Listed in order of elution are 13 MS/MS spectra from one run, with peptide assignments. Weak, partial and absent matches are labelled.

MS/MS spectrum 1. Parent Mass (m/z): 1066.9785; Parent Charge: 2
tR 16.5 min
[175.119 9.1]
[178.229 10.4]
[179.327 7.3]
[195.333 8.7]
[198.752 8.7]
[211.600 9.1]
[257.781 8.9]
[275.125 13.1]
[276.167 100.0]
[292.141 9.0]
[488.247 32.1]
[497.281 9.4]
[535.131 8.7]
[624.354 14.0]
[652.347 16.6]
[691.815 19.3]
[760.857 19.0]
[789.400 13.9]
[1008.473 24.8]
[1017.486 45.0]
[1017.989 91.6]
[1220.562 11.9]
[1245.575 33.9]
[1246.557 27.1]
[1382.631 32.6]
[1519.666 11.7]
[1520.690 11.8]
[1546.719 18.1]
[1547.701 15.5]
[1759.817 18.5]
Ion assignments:
y1+ 175.12
y2+ 276.17
y4+ 488.25
b6+ 652.35
b7+ 789.40
b12+ 1220.56
y13-H3PO4+ 1245.58
y14-H3PO4+ 1382.63
y14-H3PO4++ 691.82
b16-H3PO4+ 1546.72
p-H3PO4++ 1017.49
int. HH 275.13
p-H3PO4++ M+1 1017.99
Peptide call: LSQSVHHGASSEGSLS[+79.9663]PDTR as its M+1 isotope
Chance of being right: 0.75
Competing matches: LSQSVHHGASSEGS[+79.9663]LSPDTR as its M+1 isotope (prob. 0.10)
Positional isomers that this scan does not fully resolve.
Precursor neutral mass: 2131.942 Da (M+1 peak)

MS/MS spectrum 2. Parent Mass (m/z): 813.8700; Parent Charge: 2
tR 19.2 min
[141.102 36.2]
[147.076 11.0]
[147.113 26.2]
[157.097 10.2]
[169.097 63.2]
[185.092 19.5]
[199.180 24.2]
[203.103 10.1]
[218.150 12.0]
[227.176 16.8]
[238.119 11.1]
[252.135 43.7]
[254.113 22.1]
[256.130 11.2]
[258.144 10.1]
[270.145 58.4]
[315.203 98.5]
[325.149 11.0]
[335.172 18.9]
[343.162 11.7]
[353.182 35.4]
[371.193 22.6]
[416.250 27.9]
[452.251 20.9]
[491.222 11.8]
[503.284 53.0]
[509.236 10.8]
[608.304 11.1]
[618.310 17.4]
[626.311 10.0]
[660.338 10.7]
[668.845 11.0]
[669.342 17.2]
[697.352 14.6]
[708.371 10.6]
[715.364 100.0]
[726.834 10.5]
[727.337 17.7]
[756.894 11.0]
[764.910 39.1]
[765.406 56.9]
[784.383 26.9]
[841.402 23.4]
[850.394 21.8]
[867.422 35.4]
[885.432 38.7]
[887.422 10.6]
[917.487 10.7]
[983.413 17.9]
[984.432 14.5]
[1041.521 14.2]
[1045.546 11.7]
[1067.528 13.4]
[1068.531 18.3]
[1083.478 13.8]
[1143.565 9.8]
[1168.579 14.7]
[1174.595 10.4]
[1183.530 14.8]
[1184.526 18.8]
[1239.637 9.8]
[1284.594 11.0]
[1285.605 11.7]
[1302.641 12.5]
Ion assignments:
y1+ 147.11
y4+ 503.28
y5+ 618.31
y6+ 715.36
y10+ 1183.53
y2-H2O+ 258.14
y6-H2O+ 697.35
y7-H3PO4+ 784.38
y10+ M+1 1184.53
Peptide call: WPGTTSLS[+79.9663]PDQVEK as its M+2 isotope
Chance of being right: 0.80
Precursor neutral mass: 1625.725 Da (M+2 peak)

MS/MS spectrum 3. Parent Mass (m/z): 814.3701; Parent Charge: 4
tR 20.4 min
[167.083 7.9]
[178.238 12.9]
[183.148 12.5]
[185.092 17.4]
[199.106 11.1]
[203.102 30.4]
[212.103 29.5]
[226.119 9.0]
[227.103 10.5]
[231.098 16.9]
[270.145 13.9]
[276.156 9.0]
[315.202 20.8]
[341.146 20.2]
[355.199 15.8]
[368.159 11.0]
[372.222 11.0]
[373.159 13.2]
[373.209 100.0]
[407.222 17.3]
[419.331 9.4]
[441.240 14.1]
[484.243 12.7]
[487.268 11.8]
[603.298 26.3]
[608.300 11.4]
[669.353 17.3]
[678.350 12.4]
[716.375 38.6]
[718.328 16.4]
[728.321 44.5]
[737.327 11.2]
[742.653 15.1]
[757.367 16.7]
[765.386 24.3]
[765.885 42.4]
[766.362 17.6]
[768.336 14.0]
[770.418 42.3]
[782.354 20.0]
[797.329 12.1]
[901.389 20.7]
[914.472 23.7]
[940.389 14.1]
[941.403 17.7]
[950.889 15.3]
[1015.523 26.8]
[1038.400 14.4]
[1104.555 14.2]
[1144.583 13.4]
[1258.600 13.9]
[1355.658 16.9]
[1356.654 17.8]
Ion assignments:
y2+ 276.16
y3+ 373.21
y5+ 603.30
y6+ 716.38
y7++ 407.22
y8+ 914.47
y9+ 1015.52
y10+ 1144.58
y11+ 1258.60
y12+ 1355.66
y12++ 678.35
b2+ 231.10
y3-H2O+ 355.20
y4-H2O+ 484.24
b6-H3PO4+ 728.32
b8-H3PO4+ 940.39
b16-H3PO4++ 901.39
a2+ 203.10
int. TP 199.11
int. PN 212.10
int. EP 227.10
int. EPN 341.15
int. HTE 368.16
y12+ M+1 1356.65
Peptide call: TEEERT[+79.9663]PN[+0.9840]HDGGKHTEPNETTPLTEPEK
Chance of being right: 0.60
Competing matches: TEEERT[+79.9663]PNHDGGKHTEPNETTPLTEPEK as its M+1 isotope (prob. 0.25)
The extra dalton could be deamidation or an isotope peak.
Precursor neutral mass: 3253.451 Da

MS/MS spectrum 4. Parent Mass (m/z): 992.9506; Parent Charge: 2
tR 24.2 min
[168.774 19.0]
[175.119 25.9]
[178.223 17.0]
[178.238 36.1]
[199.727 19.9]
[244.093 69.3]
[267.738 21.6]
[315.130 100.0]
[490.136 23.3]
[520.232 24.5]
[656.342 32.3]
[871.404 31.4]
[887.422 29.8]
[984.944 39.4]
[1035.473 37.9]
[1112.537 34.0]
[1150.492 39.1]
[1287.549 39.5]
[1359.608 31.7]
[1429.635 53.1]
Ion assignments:
y1+ 175.12
y4+ 520.23
y9+ 1035.47
y10+ 1150.49
y11+ 1287.55
y13+ 1429.64
y16++ 871.40
b2+ 244.09
b3+ 315.13
Peptide call: NEAIQAAHDSVAQ[+0.9840]EGQC[+57.0215]R
Chance of being right: 0.80
Precursor neutral mass: 1983.887 Da

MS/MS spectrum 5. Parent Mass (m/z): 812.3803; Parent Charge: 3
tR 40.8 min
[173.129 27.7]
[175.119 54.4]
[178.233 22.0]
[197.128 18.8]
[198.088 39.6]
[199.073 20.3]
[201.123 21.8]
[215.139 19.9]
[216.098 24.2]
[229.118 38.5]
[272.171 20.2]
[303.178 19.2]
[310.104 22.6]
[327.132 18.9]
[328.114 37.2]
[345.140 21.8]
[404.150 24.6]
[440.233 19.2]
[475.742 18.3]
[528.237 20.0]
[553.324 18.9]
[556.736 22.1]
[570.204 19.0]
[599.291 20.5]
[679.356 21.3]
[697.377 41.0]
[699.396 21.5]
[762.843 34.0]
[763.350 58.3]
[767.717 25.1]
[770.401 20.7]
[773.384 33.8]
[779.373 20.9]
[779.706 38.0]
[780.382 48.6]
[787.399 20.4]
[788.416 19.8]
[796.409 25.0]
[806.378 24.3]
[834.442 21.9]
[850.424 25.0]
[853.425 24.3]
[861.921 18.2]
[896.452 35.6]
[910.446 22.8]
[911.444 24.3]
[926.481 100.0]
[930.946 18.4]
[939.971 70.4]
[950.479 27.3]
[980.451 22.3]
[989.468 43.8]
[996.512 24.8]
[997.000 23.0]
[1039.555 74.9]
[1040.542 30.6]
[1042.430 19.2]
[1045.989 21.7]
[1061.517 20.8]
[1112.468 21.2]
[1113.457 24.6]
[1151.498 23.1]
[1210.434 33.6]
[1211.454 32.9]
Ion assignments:
y1+ 175.12
y2+ 303.18
y3+ 440.23
y4+ 553.32
y8+ 926.48
y9+ 1039.56
y12++ 697.38
b2+ 216.10
b3+ 345.14
y14-H3PO4++ 796.41
y16-H3PO4++ 896.45
y17-H3PO4++ 939.97
y17-NH3++ 980.45
y18-H3PO4++ 996.51
b2-H2O+ 198.09
b2-NH3+ 199.07
b3-H2O+ 327.13
b3-NH3+ 328.11
p-NH3+++ 806.38
Peptide call: QSELSAEES[+79.9663]PEKLGTSQLHQR as its M+1 isotope
Chance of being right: 0.99
Calculated mass: 2433.1173 Da
Share of listed intensity explained: 37%
Bonds covered: 9 of 20
Precursor neutral mass: 2434.119 Da (M+1 peak)

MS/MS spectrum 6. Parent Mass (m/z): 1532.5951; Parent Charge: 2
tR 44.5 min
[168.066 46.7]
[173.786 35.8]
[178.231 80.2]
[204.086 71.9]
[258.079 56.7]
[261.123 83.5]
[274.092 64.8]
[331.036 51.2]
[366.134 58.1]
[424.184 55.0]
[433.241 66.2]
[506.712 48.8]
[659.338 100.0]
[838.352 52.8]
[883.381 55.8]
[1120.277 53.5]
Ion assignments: none
Peptide call: none found
Precursor neutral mass: 3063.176 Da

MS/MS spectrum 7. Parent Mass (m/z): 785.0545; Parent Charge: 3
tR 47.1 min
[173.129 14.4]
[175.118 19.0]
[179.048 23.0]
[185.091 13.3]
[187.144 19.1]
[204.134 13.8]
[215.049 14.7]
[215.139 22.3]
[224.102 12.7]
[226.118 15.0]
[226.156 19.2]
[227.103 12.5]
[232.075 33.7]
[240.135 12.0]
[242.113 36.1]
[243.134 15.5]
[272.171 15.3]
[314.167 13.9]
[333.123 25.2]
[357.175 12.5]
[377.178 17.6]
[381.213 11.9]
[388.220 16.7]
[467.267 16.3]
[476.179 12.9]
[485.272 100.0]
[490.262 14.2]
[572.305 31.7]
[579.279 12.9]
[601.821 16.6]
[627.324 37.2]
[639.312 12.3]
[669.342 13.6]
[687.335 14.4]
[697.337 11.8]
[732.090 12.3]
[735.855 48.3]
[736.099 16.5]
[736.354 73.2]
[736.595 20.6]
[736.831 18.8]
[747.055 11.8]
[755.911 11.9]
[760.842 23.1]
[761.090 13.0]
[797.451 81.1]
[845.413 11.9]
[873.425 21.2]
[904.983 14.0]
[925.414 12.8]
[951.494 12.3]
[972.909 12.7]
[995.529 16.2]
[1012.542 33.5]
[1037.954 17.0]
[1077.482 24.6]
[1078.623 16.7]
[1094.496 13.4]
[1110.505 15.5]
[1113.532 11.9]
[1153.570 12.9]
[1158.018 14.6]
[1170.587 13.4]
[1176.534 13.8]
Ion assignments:
y4+ 388.22
y5+ 485.27
y6+ 572.31
y8+ 797.45
y11+ 1078.62
b2+ 232.08
b3+ 333.12
y18-H3PO4++ 904.98
int. PGS-H2O 224.10
int. PGS 242.11
Peptide call: AC[+57.0215]TLELGPHQS[+79.9663]PALPKSPPGSK as its M+1 isotope
Chance of being right: 0.85
Calculated mass: 2351.1345 Da
Share of listed intensity explained: 28%
Bonds covered: 7 of 21
Precursor neutral mass: 2352.142 Da (M+1 peak)

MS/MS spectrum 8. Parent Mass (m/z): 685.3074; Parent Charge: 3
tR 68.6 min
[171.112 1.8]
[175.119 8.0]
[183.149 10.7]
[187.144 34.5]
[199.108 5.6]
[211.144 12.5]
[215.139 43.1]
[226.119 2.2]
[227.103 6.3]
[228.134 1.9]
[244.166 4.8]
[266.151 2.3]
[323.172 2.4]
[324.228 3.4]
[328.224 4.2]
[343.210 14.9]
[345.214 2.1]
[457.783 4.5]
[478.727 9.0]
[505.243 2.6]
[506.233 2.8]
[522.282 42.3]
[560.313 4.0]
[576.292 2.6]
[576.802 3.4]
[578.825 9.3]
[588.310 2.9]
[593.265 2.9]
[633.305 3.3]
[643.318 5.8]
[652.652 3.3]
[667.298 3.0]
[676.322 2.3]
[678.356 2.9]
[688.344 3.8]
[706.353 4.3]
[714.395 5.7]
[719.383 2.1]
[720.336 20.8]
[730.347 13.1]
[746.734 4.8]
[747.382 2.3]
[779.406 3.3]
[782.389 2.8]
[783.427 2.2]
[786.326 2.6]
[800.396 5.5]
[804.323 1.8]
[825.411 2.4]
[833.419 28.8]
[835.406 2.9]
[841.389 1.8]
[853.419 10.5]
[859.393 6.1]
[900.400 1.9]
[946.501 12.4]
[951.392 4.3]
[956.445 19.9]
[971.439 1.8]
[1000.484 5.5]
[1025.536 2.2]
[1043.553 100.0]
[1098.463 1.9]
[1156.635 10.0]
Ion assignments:
y1+ 175.12
y3+ 343.21
y6+ 643.32
y7+ 730.35
y8+ 859.39
y9+ 956.45
y9++ 478.73
b7+ 804.32
b8+ 951.39
b9+ 1098.46
y8-H2O+ 841.39
b5-H3PO4+ 506.23
b6-H3PO4+ 593.27
b7-H3PO4+ 706.35
b7-H2O+ 786.33
b8-H3PO4+ 853.42
b9-H3PO4+ 1000.48
p-H3PO4+++ 652.65
Peptide call: ALS[+79.9663]HDSIFFPESGQDPAR
Chance of being right: 0.70
Competing matches: ALSHDS[+79.9663]IFFPESGQDPAR (prob. 0.25)
Positional isomers that this scan does not fully resolve.
Precursor neutral mass: 2052.900 Da

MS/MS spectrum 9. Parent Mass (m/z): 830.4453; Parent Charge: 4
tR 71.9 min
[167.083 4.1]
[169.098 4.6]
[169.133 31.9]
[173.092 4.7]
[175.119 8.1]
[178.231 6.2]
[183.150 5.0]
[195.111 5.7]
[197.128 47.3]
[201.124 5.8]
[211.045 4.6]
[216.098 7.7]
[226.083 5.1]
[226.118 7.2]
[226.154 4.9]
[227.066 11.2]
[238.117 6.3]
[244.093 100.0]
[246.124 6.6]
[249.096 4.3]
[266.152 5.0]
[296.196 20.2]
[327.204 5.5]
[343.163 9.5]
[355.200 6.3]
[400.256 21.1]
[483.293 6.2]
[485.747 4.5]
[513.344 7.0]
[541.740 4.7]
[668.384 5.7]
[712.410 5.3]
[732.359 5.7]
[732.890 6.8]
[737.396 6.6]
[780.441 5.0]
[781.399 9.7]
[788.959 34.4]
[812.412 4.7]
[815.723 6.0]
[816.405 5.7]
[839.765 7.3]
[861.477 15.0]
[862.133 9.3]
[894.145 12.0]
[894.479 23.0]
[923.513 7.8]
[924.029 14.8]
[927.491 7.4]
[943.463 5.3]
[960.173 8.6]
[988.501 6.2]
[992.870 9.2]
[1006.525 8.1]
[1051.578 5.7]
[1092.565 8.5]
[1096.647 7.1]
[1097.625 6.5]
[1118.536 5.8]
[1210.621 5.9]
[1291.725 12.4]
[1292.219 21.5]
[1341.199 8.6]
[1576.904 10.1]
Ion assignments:
y4+ 400.26
y5+ 513.34
y11+ 1096.65
y16+ 1576.90
y16++ 788.96
y19++ 923.51
y27+++ 894.15
y29+++ 960.17
b2+ 244.09
b3+ 343.16
y16-NH3++ 780.44
y27-H3PO4++ 1291.73
b2-H2O+ 226.08
b2-NH3+ 227.07
a2+ 216.10
int. APG 226.12
int. VPV 296.20
int. PTK 327.20
int. PGSL 355.20
int. PGSLK 483.29
y27+++ M+1 894.48
y27-H3PO4++ M+1 1292.22
Peptide call: DQVPVVPGSLKGQS[+79.9663]PTAPGPTKDQGAVLLGPVK as its M+1 isotope
Chance of being right: 0.70
Competing matches: DQVPVVPGS[+79.9663]LKGQSPTAPGPTKDQGAVLLGPVK as its M+1 isotope (prob. 0.15)
Positional isomers that this scan does not fully resolve.
Precursor neutral mass: 3317.752 Da (M+1 peak)

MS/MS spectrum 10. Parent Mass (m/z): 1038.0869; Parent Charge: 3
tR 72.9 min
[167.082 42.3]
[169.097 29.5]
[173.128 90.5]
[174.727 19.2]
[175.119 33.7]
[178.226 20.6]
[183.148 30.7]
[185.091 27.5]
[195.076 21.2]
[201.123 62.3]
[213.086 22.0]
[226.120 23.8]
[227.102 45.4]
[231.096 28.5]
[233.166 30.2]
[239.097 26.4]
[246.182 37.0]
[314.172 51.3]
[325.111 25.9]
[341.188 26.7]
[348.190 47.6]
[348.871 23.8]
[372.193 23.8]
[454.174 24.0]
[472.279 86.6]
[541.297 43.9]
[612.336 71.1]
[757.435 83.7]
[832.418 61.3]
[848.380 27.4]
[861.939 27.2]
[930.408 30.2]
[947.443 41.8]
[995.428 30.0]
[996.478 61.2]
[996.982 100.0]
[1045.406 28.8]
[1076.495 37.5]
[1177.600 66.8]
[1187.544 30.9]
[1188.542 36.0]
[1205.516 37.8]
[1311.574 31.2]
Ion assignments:
y2+ 246.18
y4+ 472.28
y8+ 930.41
y9+ 1045.41
b2+ 201.12
b3+ 348.19
y5-H3PO4+ 541.30
y6-H3PO4+ 612.34
y8-H3PO4+ 832.42
y9-H3PO4+ 947.44
y10-H3PO4+ 1076.50
y11-H3PO4+ 1205.52
a2+ 173.13
Peptide call: SLFLEQS[+79.9663]SAGQYTNSDEEDGYAS[+79.9663]PEVK as its M+1 isotope
Chance of being right: 0.30
Competing matches: SLFLEQSS[+79.9663]AGQYTNSDEEDGYAS[+79.9663]PEVK as its M+1 isotope (prob. 0.25); SLFLEQSSAGQYT[+79.9663]NSDEEDGYAS[+79.9663]PEVK as its M+1 isotope (prob. 0.15); SLFLEQSSAGQYTNS[+79.9663]DEEDGYAS[+79.9663]PEVK as its M+1 isotope (prob. 0.15)
Positional isomers that this scan does not fully resolve.
Precursor neutral mass: 3111.239 Da (M+1 peak)

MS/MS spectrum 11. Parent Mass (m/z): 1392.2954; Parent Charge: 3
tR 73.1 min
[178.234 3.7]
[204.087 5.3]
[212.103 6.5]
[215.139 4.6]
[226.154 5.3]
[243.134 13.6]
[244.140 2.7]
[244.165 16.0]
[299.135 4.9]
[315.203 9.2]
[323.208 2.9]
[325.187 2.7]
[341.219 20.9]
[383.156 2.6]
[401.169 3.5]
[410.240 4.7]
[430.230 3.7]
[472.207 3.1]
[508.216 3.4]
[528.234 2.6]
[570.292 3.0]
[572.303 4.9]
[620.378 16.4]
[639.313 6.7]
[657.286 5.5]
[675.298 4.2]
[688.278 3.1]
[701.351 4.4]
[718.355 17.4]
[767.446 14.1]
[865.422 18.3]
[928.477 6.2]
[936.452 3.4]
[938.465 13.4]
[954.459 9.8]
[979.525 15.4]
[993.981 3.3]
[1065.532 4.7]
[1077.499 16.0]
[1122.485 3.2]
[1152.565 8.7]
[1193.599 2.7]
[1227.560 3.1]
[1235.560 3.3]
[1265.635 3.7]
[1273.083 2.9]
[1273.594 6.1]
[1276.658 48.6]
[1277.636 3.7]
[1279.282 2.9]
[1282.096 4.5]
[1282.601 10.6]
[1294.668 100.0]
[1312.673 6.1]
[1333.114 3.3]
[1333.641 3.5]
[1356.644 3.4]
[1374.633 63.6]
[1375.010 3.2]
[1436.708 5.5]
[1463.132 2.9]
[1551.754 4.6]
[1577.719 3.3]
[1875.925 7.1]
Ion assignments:
y2+ 244.17
y3+ 315.20
y4+ 430.23
y6+ 572.30
y7+ 701.35
y9+ 928.48
y10+ 1065.53
y11+ 1152.57
y12+ 1265.64
y14+ 1436.71
y15+ 1551.75
y18+ 1875.93
y18++ 938.47
b2+ 243.13
y2-H2O+ 226.15
y19-H2O++ 993.98
y25-H3PO4++ 1273.08
a2+ 215.14
int. PNS 299.14
int. LPN 325.19
y25-H3PO4++ M+1 1273.59
Peptide call: IELPNSTSTEVEMTPS[+79.9663]SEASEPVQN[+0.9840]GNLSHNIEAADAPK
Chance of being right: 0.90
Calculated mass: 4173.8573 Da
Error: +1.7 ppm
Share of listed intensity explained: 23%
Bonds covered: 13 of 38
Precursor neutral mass: 4173.864 Da

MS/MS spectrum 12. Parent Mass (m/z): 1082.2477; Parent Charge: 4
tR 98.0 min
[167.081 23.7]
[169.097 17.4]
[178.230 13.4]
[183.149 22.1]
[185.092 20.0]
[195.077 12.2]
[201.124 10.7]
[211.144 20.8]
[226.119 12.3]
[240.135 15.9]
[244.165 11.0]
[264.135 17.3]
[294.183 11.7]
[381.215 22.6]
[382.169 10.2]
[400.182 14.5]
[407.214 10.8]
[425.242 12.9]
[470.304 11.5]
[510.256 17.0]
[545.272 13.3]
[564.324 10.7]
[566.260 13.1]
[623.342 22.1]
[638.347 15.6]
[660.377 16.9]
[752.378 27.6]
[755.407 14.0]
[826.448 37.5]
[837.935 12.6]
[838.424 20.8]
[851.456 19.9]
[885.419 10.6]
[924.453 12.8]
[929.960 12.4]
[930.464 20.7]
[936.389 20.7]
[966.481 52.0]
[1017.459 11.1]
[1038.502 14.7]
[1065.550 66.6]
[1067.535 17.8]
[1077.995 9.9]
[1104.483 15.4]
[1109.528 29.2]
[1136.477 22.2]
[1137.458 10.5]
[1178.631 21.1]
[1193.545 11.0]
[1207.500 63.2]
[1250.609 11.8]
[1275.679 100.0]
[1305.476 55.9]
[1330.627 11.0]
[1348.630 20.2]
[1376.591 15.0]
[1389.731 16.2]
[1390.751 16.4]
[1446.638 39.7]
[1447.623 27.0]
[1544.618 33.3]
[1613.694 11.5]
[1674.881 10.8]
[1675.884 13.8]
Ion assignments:
y2+ 294.18
y3+ 381.22
y4+ 510.26
y5+ 623.34
y6+ 752.38
y7+ 851.46
y8+ 966.48
y9+ 1065.55
y10+ 1178.63
y11+ 1275.68
y11++ 638.35
y12+ 1389.73
y15+ 1674.88
y15++ 837.94
b2+ 201.12
b4+ 470.30
b11+ 1305.48
b14+ 1544.62
b8-H3PO4+ 936.39
b10-H3PO4+ 1136.48
b11-H3PO4+ 1207.50
b14-H3PO4+ 1446.64
p-NH3++++ 1078.00
int. PS-H2O 167.08
int. AP 169.10
int. PL-CO 183.15
int. PS 185.09
int. PL 211.14
int. AAP 240.14
int. PSTN 400.18
int. PLVD 425.24
y15+ M+1 1675.88
Peptide call: SLLRS[+79.9663]DS[+79.9663]DEAAPAAPS[+79.9663]PPPSPLAPSPSTNPLVDVELESFK
Chance of being right: 0.30
Competing matches: SLLRS[+79.9663]DS[+79.9663]DEAAPAAPSPPPS[+79.9663]PLAPSPSTNPLVDVELESFK (prob. 0.30); SLLRS[+79.9663]DS[+79.9663]DEAAPAAPSPPPSPLAPS[+79.9663]PSTNPLVDVELESFK (prob. 0.20)
Positional isomers that this scan does not fully resolve.
Precursor neutral mass: 4324.962 Da

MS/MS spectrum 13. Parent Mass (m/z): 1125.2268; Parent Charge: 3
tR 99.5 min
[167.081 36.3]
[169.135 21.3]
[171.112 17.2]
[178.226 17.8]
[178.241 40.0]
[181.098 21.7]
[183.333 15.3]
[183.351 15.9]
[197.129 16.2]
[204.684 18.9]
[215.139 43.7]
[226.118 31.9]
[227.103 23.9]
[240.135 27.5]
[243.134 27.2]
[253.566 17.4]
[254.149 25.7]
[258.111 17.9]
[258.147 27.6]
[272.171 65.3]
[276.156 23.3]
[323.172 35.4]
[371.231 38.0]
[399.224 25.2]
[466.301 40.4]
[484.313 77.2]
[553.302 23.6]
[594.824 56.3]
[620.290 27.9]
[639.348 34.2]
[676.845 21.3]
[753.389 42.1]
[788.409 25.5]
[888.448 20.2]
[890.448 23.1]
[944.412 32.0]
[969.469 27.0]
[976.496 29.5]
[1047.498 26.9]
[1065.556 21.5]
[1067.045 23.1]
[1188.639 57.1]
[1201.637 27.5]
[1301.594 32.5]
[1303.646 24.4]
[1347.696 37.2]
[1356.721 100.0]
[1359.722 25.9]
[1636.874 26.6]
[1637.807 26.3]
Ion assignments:
y2+ 276.16
y5+ 620.29
y9+ 976.50
y11+ 1201.64
b2+ 243.13
b3+ 371.23
b4+ 484.31
y2-H2O+ 258.15
b4-H2O+ 466.30
a2+ 215.14
int. GPV 254.15
Peptide call: IEKLPSIS[+79.9663]DLDSIFGPVLS[+79.9663]PKSVAVNTEEK as its M+1 isotope
Chance of being right: 0.45
Competing matches: IEKLPS[+79.9663]ISDLDSIFGPVLS[+79.9663]PKSVAVNTEEK as its M+1 isotope (prob. 0.20); IEKLPSISDLDS[+79.9663]IFGPVLS[+79.9663]PKSVAVNTEEK as its M+1 isotope (prob. 0.20)
Positional isomers that this scan does not fully resolve.
Precursor neutral mass: 3372.659 Da (M+1 peak)

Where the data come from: The sample analysed here came from Mus musculus. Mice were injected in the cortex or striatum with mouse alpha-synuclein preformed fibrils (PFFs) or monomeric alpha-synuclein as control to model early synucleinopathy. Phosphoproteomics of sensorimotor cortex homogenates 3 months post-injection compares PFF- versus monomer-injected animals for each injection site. Conditions of this sample: strain: C57; material: sensorimotor cortex homogenate; treatment: alpha-synuclein preformed fibrils; time: 3 months post-injection; extract: phosphopeptide enrichment (PolyMAC). Enzyme used for proteolysis: trypsin. The peptide ions were fragmented by HCD; the mass spectrometer was Orbitrap Fusion Lumos.